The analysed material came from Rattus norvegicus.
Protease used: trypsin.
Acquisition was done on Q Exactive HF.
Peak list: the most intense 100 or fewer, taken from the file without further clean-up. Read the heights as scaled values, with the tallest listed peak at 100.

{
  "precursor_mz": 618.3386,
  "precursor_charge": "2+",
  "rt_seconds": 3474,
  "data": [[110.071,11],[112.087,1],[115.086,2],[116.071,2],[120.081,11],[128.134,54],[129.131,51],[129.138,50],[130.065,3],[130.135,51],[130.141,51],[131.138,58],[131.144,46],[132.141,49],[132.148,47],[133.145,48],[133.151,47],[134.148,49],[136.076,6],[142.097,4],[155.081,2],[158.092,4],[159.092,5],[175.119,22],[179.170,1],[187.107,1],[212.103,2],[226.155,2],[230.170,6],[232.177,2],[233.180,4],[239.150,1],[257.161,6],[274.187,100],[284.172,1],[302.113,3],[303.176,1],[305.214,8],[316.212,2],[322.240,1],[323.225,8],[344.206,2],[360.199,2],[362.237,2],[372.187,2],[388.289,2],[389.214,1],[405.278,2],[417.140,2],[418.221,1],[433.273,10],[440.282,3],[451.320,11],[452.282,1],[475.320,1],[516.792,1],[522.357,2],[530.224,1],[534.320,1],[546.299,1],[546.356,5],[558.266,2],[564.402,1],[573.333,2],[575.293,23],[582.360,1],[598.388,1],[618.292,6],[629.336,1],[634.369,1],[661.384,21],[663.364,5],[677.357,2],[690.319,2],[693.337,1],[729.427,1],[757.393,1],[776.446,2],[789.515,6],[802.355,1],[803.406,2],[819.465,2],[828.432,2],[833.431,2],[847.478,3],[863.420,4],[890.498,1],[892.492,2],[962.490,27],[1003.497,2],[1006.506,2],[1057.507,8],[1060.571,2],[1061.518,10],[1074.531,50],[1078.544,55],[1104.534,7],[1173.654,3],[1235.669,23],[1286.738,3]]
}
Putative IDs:
* [TMTpro]-QLDWDVR | 0.99
Molecular formula: C49[13C]7H87N13[15N]2O16
Calculated monoisotopic mass: 1234.6631 Da
Error: -0.3 ppm
Share of listed intensity explained: 75%
Bond coverage: 6 of 6
Order not fixed by the main ion series: none
Explained peaks:
* 112.09 = imm R-NH3
* 128.13 = reporter ion
* 129.13 = reporter ion
* 129.14 = reporter ion
* 130.14 = reporter ion
* 130.14 = reporter ion
* 131.14 = reporter ion
* 131.14 = reporter ion
* 132.14 = reporter ion
* 132.15 = reporter ion
* 133.15 = reporter ion
* 133.15 = reporter ion
* 134.15 = reporter ion
* 158.09 = y1-NH3
* 159.09 = imm W
* 175.12 = y1
* 257.16 = y2-NH3
* 274.19 = y2
* 302.11 = int. DW
* 305.21 = intact tag
* 372.19 = y3-NH3
* 389.21 = y3
* 405.28 = a1
* 417.14 = int. DWD
* 433.27 = b1
* 530.22 = int. LDWD
* 546.36 = b2
* 558.27 = y4-NH3
* 575.29 = y4
* 661.38 = b3
* 690.32 = y5
* 803.41 = y6
* 962.49 = b5
* 1235.67 = p